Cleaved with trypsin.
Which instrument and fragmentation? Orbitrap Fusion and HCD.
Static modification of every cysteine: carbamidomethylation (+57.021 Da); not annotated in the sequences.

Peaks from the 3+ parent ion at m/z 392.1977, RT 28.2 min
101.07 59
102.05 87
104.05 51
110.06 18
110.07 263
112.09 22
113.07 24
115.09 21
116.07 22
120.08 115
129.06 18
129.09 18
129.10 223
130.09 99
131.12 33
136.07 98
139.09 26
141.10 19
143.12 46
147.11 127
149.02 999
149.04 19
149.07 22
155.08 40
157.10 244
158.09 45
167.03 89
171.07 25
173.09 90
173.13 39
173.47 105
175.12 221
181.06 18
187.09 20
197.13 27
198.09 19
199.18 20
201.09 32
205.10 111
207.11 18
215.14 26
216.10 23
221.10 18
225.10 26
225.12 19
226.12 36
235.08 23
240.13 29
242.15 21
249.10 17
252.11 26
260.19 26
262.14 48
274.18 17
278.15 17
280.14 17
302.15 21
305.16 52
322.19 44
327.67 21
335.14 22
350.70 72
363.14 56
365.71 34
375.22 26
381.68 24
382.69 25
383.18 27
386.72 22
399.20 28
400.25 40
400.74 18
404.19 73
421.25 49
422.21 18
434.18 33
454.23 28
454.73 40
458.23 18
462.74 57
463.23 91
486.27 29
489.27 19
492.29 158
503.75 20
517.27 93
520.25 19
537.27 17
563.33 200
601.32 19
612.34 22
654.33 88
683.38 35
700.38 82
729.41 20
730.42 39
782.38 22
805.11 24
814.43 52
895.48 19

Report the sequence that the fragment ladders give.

The precursor at m/z 392.1977 with charge 3+ has a neutral mass of 1173.571 Da.

y ladder as read from the C-terminus, with water plus a proton (19.018) as the base:
y1 175.12: +156.10 = R
y2 322.19: +147.07 = F
y3 421.25: +99.06 = V
y4 492.29: +71.04 = A
y5 563.33: +71.04 = A
y6 700.38: +137.05 = H
y7 814.43: +114.05 = N
From the end of the y ladder to the whole peptide (MH+): 360.15 = an unresolved gap

These singly charged ions give only part of the sequence: {360.15}NHAAVFR.

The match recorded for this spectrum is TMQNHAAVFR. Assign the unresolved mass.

360.15: TMQ, 360.147 by calculation
The whole peptide comes to 1173.571 Da, against 1173.571 measured.

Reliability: near certain
Ion assignments:
101.07 immonium Q
104.05 immonium M
110.07 immonium H
112.09 immonium R-NH3
120.08 immonium F
158.09 y1-NH3
175.12 y1
205.10 a2
242.15 int(AAV)
280.14 int(HAA)
305.16 y2-NH3
322.19 y2
350.70 y6^2
399.20 y7-NH3^2
421.25 y3
463.23 y8-NH3^2
492.29 y4
537.27 y9^2
563.33 y5
700.38 y6
814.43 y7